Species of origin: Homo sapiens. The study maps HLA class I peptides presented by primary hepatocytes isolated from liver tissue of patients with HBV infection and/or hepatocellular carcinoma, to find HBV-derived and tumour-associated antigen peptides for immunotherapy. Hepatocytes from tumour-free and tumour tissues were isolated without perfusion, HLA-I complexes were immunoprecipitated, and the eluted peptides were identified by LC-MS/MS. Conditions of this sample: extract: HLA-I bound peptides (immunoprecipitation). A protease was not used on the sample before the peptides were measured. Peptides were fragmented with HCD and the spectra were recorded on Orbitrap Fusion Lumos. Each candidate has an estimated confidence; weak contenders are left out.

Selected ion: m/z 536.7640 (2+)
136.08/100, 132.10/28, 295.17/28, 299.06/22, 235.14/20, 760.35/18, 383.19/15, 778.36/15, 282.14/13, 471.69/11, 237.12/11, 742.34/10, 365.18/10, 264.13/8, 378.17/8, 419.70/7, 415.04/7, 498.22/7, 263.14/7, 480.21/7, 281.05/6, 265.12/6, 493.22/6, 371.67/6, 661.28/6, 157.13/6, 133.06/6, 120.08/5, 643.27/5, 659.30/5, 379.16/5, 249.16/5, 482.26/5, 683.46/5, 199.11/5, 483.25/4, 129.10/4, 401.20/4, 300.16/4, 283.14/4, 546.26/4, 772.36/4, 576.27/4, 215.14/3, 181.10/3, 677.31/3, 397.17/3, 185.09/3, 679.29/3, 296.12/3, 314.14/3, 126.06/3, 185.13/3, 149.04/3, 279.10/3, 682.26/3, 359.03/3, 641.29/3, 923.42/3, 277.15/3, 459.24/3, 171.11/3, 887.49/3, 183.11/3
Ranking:
#1 VYDPTTTYL (prob. 0.99)
PTMs: none | Backbone bonds with an ion: 6 of 8 | Source protein: APOBEC1 complementation factor (A1CF, Q9NQ94) | Location: 334-342 | Stretches of unproven order: V1-Y2, P4-T5
Fragment matches: Imm-Y (136.08), y(1) (132.10), y(2) (295.17), a(2) (235.14), b(7)-H2O (760.35), b(7) (778.36), internal PTT-H2O (282.14), internal TY-CO (237.12), b(3) (378.17), b(2) (263.14), internal TY (265.12), b(6)-H2O (659.30), internal PT (199.11), internal PTTT (401.20), internal PTT (300.16), b(5) (576.27), internal PT-H2O (181.10), b(6) (677.31), internal DPT-H2O (296.12), internal DPT (314.14), internal YD (279.10), b(8)-H2O (923.42), y(2)-H2O (277.15), internal PT-CO (171.11)